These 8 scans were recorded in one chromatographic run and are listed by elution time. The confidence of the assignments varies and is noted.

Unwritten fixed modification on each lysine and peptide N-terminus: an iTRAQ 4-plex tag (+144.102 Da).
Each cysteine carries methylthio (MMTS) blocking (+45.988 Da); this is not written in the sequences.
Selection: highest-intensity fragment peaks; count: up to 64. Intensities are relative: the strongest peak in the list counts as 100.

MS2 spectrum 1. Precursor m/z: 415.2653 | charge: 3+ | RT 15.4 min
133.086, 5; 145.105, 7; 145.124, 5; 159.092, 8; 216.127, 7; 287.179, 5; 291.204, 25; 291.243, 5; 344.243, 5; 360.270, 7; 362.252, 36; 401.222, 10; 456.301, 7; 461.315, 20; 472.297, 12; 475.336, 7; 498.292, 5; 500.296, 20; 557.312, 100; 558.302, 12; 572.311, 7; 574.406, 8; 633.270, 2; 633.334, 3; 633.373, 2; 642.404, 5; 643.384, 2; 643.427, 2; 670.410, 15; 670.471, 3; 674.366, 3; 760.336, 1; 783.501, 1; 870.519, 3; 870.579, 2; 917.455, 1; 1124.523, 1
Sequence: AAGGVGLIVAK
Confidence: good, 90%
Identified fragments:
b6+: 557.31
y2+: 362.25
b5+: 500.30
y3+: 461.32
b7+: 670.41
a5+: 472.30
b4+: 401.22
y4+: 574.41
b2+: 287.18
y5++: 344.24
a7+: 642.40
y5-NH3+: 670.47

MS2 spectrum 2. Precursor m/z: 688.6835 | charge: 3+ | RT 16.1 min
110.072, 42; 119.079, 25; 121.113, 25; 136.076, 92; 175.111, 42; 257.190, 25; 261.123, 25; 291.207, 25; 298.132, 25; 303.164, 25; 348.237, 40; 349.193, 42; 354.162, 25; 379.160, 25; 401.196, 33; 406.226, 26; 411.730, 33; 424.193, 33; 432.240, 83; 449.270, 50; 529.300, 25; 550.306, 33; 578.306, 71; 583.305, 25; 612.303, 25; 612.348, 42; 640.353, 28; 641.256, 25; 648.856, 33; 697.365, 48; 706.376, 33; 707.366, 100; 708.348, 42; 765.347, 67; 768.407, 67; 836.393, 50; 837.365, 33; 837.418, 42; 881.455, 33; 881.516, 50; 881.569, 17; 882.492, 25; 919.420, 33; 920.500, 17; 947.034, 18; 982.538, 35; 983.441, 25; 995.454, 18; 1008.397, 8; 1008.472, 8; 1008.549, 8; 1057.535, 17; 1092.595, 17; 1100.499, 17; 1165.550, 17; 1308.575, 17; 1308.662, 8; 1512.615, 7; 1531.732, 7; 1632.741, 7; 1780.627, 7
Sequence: GFTQEEM[Oxidation]VTLAGGHTIGR
Confidence: good, 90%
Identified fragments:
b3-H2O+: 432.24
b4+: 578.31
y8+: 768.41
b6+: 836.39
y7+: 697.37
imm. H: 110.07
b2+: 349.19
y10+: 982.54
a4+: 550.31
b7-CH4SO+: 919.42
y6+: 640.35
b7+: 983.44
b9-H2O+: 1165.55

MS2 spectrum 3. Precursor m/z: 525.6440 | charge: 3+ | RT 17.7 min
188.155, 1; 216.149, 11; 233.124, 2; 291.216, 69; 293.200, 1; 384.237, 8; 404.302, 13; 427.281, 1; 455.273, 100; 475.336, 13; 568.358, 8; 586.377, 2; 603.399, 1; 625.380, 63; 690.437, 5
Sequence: APAALGPYSQAIK
Confidence: firm, 99%
Identified fragments:
b4+: 455.27
y1+: 291.22
b6+: 625.38
y3+: 475.34
y2+: 404.30
b1+: 216.15
b5+: 568.36
b3+: 384.24
y5+: 690.44
y4-NH3+: 586.38
y4+: 603.40
a4+: 427.28

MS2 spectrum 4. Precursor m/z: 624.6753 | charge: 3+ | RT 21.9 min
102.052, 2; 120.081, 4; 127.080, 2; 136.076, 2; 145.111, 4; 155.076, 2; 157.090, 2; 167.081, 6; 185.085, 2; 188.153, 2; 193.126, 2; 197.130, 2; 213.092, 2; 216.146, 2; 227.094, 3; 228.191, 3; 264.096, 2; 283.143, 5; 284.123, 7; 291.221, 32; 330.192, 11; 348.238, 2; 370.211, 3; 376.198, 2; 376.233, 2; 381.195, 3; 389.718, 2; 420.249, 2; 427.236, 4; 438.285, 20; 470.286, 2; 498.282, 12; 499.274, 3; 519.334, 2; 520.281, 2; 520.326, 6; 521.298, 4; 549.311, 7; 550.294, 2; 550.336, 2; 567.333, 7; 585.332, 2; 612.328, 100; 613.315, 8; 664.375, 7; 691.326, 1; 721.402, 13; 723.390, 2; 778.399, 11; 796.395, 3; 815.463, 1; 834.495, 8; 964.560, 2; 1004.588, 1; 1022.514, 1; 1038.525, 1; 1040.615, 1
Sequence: ANPANPSIELGPEFK
Confidence: firm, 99%
Identified fragments:
b5+: 612.33
y2+: 438.29
y5+: 721.40
b4+: 498.28
b7-H2O+: 778.40
b2+: 330.19
y6+: 834.50
y4+: 664.38
y3+: 567.33
y3-H2O+: 549.31
internal GPE: 284.12
imm. F: 120.08
b3+: 427.24
cleaved tag: 145.11
b7+: 796.40
b1+: 216.15
a4+: 470.29
a1+: 188.15
y12++: 723.39
y3-NH3+: 550.29
b9+: 1038.53

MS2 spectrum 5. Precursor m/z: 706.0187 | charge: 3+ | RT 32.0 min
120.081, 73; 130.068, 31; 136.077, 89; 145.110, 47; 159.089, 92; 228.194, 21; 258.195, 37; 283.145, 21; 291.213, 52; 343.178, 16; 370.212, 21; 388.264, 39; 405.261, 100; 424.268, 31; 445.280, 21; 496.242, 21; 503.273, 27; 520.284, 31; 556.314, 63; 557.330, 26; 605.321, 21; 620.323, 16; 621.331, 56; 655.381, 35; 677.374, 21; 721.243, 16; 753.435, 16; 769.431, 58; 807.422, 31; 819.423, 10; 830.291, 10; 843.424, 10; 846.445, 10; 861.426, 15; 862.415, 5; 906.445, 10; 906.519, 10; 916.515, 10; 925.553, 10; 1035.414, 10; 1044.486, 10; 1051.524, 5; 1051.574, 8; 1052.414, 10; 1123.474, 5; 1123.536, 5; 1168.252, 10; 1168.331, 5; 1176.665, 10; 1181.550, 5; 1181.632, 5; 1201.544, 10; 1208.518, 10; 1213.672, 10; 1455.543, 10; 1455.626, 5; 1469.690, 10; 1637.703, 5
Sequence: IPSNVNFYDDWTDNK
Confidence: firm, 99%
Identified fragments:
y2+: 405.26
imm. W: 159.09
imm. Y: 136.08
imm. F: 120.08
b4+: 556.31
b6+: 769.43
y4+: 621.33
y1+: 291.21
cleaved tag: 145.11
b1+: 258.20
b5+: 655.38
b3-H2O+: 424.27
y3+: 520.28
y5+: 807.42
b7+: 916.52

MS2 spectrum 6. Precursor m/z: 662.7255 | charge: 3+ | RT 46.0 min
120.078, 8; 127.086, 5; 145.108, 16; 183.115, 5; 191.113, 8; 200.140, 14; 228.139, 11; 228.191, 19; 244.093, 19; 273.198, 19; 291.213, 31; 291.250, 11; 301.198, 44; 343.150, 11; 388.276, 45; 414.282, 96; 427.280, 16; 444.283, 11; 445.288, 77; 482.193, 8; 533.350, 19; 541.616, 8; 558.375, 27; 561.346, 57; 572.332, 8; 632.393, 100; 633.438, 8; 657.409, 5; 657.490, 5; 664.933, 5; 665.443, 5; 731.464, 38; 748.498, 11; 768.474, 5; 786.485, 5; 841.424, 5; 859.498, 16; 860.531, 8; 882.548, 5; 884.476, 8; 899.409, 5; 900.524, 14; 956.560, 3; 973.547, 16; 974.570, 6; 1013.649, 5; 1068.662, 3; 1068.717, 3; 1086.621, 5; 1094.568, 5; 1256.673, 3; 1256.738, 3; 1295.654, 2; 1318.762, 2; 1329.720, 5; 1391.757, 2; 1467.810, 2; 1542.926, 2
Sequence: GVLFAVQNINEVLGPK
Confidence: firm, 99%
Identified fragments:
b5+: 632.39
b3+: 414.28
y3+: 445.29
b4+: 561.35
b2+: 301.20
b6+: 731.46
y1+: 291.21
y4+: 558.38
internal NE: 244.09
y3-H2O+: 427.28
b8+: 973.55
cleaved tag: 145.11
y7+: 900.52
y6-H2O+: 768.47
y6+: 786.49
b11+: 1329.72

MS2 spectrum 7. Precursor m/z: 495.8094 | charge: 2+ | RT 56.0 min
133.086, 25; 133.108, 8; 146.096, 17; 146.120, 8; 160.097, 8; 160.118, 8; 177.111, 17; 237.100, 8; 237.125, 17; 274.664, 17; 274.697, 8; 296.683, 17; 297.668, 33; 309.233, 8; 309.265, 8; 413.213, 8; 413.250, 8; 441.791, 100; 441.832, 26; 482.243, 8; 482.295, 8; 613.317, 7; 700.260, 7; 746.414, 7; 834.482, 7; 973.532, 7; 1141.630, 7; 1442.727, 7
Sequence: unknown

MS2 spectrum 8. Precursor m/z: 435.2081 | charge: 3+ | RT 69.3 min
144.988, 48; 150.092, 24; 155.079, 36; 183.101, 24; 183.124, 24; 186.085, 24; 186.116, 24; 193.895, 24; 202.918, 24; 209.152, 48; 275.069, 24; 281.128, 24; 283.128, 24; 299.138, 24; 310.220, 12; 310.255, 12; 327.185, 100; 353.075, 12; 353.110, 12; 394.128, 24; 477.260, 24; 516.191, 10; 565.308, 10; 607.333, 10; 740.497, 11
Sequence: unassigned

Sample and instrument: The sample was taken from Corchorus olitorius. Recorded for this sample: run type: fraction series; material: seedling extracellular matrix; extract: CaCl2-extracted cell wall proteins; itraq mix: uninfected control (114), Macrophomina phaseolina infected 24 h (115), 48 h (116), 96 h (117); fraction: SCX fraction 1. Digest: trypsin. Instrument of acquisition: TripleTOF 6600.